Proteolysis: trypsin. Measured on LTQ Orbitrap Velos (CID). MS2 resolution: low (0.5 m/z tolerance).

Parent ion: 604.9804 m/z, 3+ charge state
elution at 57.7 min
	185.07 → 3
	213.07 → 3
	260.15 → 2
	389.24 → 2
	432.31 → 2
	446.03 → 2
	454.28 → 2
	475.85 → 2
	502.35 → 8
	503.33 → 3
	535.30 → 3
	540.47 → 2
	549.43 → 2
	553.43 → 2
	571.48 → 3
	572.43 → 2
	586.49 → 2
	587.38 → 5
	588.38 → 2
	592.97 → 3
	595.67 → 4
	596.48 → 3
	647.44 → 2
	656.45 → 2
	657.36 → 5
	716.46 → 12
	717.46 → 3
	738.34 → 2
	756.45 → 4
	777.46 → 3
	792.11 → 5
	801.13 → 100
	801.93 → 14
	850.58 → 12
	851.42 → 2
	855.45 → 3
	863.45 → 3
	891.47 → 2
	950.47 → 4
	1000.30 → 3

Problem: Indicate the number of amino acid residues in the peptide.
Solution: Residue count: 15.

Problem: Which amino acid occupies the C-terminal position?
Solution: Lysine, written K.

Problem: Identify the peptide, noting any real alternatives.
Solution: IVSKYEDDFDVIEIK (confident, 99%)

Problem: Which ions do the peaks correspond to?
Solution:
389.24 → y3+
502.35 → y4+
716.46 → y6+
863.45 → y7+
801.13 → y13++
850.58 → y14++
213.07 → b2+
950.47 → b8+
549.43 → b9++
777.46 → b13++
503.33 → y4+ isotope
717.46 → y6+ isotope

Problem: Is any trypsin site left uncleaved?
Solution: Number missed: 1, directly after K4.